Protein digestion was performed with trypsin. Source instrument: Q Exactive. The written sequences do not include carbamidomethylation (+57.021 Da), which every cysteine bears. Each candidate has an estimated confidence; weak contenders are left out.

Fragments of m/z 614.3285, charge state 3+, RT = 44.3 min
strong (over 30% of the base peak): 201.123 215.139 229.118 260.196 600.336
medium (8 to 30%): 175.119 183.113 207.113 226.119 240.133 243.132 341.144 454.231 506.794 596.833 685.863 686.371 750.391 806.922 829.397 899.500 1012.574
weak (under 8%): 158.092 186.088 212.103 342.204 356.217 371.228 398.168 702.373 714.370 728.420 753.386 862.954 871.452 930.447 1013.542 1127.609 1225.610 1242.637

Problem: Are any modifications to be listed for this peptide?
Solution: No modifications to list.

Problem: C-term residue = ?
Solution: Residue: lysine (K).

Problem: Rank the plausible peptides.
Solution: VELEKDDLGNKPQDIK (prob. 99%)

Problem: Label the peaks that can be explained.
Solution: 201.12 [a2] | 215.14 [int(EL-CO)] | 226.12 [int(PQ)] | 229.12 [b2] | 243.13 [int(EL)] | 260.20 [y2] | 341.14 [int(PQD)] | 342.20 [b3] | 371.23 [int(LEK)] | 454.23 [int(PQDI)] | 506.79 [y9++] | 600.34 [y5] | 685.86 [y12++] | 686.37 [a6] | 714.37 [b6] | 728.42 [y6] | 750.39 [y13++] | 806.92 [y14++] | 829.40 [b7] | 871.45 [y15++] | 899.50 [y8] | 1012.57 [y9] | 1127.61 [y10] | 1225.61 [y11-NH3] | 1242.64 [y11]

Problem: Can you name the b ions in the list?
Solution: b2, b3, b6 and b7.

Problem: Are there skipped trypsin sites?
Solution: The missed-cleavage count is 1, with no cut after K5.

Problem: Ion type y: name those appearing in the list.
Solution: y2, y5, y6, y8, y9, y10, y11, y12, y13, y14 and y15.